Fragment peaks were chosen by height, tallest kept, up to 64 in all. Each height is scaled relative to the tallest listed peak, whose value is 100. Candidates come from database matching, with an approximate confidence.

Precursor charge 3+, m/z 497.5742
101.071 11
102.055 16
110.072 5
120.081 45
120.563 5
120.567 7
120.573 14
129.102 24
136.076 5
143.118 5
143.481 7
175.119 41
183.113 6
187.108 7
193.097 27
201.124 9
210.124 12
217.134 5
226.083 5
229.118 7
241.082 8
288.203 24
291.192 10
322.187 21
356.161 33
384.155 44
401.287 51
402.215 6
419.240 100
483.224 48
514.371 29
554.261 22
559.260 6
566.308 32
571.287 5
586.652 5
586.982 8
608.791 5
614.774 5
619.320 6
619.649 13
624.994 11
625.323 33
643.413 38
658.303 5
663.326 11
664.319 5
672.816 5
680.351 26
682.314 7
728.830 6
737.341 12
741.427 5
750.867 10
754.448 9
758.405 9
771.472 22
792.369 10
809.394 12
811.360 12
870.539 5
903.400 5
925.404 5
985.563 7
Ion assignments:
175.12	y_1 +R
322.19	y_2 +F
419.24	y_3 +P
210.12	y_3 2+
566.31	y_4 +F
680.35	y_5 +N
809.39	y_6 +E
384.16	b_2 +(cam)-YY
483.22	b_3 +V
554.26	b_4 +A
682.31	b_5 +Q
811.36	b_6 +E
925.40	b_7 +N
402.22	y_3-NH3
663.33	y_5-NH3
792.37	y_6-NH3
193.10	a_1
356.16	a_2
101.07	Imm-Q
102.06	Imm-E
120.08	Imm-F
136.08	Imm-Y
Interpretation: (cam)-YYVAQENFPFR
Assignment confidence: 75%
Could also be: another sequence or form - 25%
Observed mass: 1489.701 Da

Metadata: This one is from Caenorhabditis elegans. Sample conditions: treatment: BS3 cross-linking; dose: 0.5 mM BS3; extract: in-gel trypsin digest of cross-linked bands. Peptides were produced with trypsin as the protease. The data come from Orbitrap Ascend.